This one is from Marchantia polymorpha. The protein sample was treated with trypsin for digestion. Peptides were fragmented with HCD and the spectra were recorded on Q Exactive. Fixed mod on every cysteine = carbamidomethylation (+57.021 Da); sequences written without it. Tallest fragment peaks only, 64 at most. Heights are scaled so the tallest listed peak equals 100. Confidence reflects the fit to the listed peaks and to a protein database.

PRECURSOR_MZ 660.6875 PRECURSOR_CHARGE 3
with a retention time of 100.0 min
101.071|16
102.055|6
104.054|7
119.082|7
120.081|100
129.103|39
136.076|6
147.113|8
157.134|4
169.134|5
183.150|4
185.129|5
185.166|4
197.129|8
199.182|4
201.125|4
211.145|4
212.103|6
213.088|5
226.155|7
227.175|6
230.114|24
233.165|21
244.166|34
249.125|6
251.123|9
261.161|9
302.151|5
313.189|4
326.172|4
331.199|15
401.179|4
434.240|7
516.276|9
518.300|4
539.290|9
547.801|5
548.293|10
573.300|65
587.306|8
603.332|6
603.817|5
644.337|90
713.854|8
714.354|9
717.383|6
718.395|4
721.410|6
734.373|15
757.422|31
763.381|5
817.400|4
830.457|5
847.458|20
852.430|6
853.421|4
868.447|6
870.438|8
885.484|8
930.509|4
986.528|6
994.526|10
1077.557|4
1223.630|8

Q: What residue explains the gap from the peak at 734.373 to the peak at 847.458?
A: A gap of 113.085 fits leucine or isoleucine (L/I), residue mass 113.084.

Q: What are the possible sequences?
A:
#1 FLKESELFTQLAGGQSPK, 0.99

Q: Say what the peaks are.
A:
101.071 → imm Q
102.055 → imm E
120.081 → imm F
129.103 → y1-H2O
147.113 → y1
157.134 → internal LA-CO
185.129 → internal LA
212.103 → internal TQ-H2O
226.155 → y2-H2O
230.114 → internal TQ
233.165 → a2
244.166 → y2
249.125 → internal FT
261.161 → b2
313.189 → y3-H2O
331.199 → y3
434.240 → y9-H2O++
516.276 → y5
518.300 → b4
539.290 → b9-H2O++
548.293 → b9++
573.300 → y6
644.337 → y7
734.373 → b6
757.422 → y8
847.458 → b7
868.447 → y9-NH3
885.484 → y9
986.528 → y10
994.526 → b8
1077.557 → b9-H2O
1223.630 → b10

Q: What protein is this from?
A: carbonic anhydrase (AXG93_1865s1160, A0A176WG83), residues 161 to 178.

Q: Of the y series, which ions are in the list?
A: y1, y2, y3, y5, y6, y7, y8, y9 and y10.

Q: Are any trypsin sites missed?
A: 1: after K3.

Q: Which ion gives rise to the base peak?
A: The identity of the m/z 120.081 peak is imm F: the immonium ion of phenylalanine.